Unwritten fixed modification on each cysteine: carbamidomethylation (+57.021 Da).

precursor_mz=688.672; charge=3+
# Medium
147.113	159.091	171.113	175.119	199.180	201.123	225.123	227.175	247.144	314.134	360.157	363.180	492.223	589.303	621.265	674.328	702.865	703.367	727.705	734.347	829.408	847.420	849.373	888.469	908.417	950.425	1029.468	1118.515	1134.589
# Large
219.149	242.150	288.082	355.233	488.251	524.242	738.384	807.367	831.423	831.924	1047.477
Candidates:
  FVVDLADSVAPTDIEEGMR [99%]
Modified residues: none
Molecular formula: C89H142N22O32S
Calculated monoisotopic mass: 2062.9881 Da
Share of listed intensity explained: 38%
Bond coverage: 11 of 18
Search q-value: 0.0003
From protein: 26S proteasome regulatory subunit 7 (PSYICH_LOCUS1167, A0A9P0CI22)
Species: Psylliodes chrysocephalus
Neutral mass: 2062.994 Da
Residues the ladder does not order: F1-V2, V3-S8, G17-M18
Assignments:
175.119,y1
363.180,y3
492.223,y4
621.265,y5
734.347,y6
849.373,y7
950.425,y8
1047.477,y9
524.242,y9++
1118.515,y10
247.144,b2
847.420,b8
1029.468,y9-H2O
829.408,b8-H2O
219.149,a2
314.134,PTD internal

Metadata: Material from Psylliodes chrysocephalus was analysed. Sample details: material: whole body, adult females (pool of 4). Proteolytic enzyme: trypsin. Spectra were recorded on Q Exactive using HCD fragmentation.